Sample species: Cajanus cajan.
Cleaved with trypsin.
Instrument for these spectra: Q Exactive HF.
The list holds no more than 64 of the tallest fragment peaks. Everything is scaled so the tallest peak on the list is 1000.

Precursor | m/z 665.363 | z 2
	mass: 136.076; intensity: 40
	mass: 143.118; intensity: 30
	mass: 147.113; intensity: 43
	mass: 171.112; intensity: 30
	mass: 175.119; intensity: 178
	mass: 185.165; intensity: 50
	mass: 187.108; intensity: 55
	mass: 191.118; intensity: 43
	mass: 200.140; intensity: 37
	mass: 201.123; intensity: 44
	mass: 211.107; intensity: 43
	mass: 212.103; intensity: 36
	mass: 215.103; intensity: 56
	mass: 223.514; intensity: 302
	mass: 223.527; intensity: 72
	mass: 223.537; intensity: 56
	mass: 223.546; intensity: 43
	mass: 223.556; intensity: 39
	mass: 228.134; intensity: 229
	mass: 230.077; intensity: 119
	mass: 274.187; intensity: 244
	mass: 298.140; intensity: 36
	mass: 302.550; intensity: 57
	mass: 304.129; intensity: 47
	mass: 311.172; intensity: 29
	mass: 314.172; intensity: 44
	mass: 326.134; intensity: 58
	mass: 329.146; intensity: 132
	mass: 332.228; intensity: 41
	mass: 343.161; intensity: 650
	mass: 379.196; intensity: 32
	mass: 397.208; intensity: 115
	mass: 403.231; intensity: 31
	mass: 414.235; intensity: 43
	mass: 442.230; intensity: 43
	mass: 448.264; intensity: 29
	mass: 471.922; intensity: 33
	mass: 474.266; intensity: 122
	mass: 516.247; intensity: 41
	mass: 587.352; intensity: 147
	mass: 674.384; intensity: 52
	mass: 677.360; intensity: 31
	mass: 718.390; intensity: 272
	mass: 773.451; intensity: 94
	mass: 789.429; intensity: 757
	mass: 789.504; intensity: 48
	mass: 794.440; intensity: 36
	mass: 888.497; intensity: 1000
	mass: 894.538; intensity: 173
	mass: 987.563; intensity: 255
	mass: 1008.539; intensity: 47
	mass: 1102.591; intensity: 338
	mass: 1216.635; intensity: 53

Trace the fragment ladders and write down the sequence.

In neutral form, the 2+ precursor at m/z 665.363 has a mass of 1328.711 Da.

y ions: C-terminus first, starting mass water plus a proton (19.018):
y1 175.119: +156.101 = R
y2 274.187: +99.068 = V
y3 403.231: +129.044 = E
y4 474.266: +71.035 = A
y5 587.352: +113.086 = L/I
y6 718.390: +131.038 = M
y7 789.429: +71.039 = A
y8 888.497: +99.068 = V
y9 987.563: +99.066 = V
y10 1102.591: +115.028 = D
y11 1216.635: +114.044 = N
The whole peptide (MH+) lies 113.08 above the last y ion, matching L/I

b series, read from the N-terminus, beginning at a proton (1.007):
b2 228.134: +227.127 = perhaps A + R, or L/I + N, or Q + V (order unknown)
b3 343.161: +115.027 = D
b4 442.230: +99.069 = V

Peptide matched to the spectrum: LNDVVAMIAEVR, computed mass 1328.712 Da. Caveat: nothing in these steps tells L from I.

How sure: 0.99
Marked peaks: 143.118 internal VA-CO | 171.112 internal VA | 175.119 y1 | 187.108 internal DV-CO | 200.140 a2 | 211.107 b2-NH3 | 215.103 internal DV | 228.134 b2 | 230.077 internal ND | 274.187 y2 | 314.172 internal DVV | 326.134 b3-NH3 | 329.146 internal NDV | 343.161 b3 | 403.231 y3 | 414.235 a4 | 442.230 b4 | 474.266 y4 | 587.352 y5 | 718.390 y6 | 789.429 y7 | 888.497 y8 | 987.563 y9 | 1102.591 y10 | 1216.635 y11